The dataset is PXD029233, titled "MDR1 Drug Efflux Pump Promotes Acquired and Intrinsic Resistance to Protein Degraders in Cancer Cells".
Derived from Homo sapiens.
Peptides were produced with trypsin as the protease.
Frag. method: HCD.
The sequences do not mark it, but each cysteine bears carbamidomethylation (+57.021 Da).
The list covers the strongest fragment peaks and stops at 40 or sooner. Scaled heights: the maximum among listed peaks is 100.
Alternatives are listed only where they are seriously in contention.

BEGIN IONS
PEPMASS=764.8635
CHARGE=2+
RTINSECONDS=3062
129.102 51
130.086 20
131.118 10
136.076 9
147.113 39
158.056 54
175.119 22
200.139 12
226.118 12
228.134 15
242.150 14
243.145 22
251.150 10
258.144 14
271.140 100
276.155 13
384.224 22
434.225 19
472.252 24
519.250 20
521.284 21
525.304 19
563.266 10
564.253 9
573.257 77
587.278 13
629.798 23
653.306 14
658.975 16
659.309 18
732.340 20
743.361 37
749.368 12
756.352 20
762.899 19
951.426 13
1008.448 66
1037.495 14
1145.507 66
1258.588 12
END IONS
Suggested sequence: (carb)-NIIHGSDSVESAEK (90%)
Modifications: carbamylation on the N-terminus; Molecular formula: C62H101N19O26; Mass error: -2.7 ppm; Explained intensity: 71%; Bond coverage: 10 of 13; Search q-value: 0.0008; Protein match: Nucleoside diphosphate kinase A (NME1, P15531); Location: 115-128; Precursor neutral mass: 1527.712 Da; Residues whose order the peaks leave open: S6-D7, S8-V9, S11-A12
Peaks accounted for: y1-H2O (129.102), y1-NH3 (130.086), y1 (147.113), b1 (158.056), a2 (243.145), IH internal (251.150), y2-H2O (258.144), b2 (271.140), y2 (276.155), b3 (384.224), y4 (434.225), b4 (521.284), y5 (563.266), y11-H2O^2+ (564.253), y11^2+ (573.257), y12^2+ (629.798), y7-NH3 (732.340), y7 (749.368), parent-NH3^2+ (756.352), y9 (951.426), y10 (1008.448), y11 (1145.507), y12 (1258.588)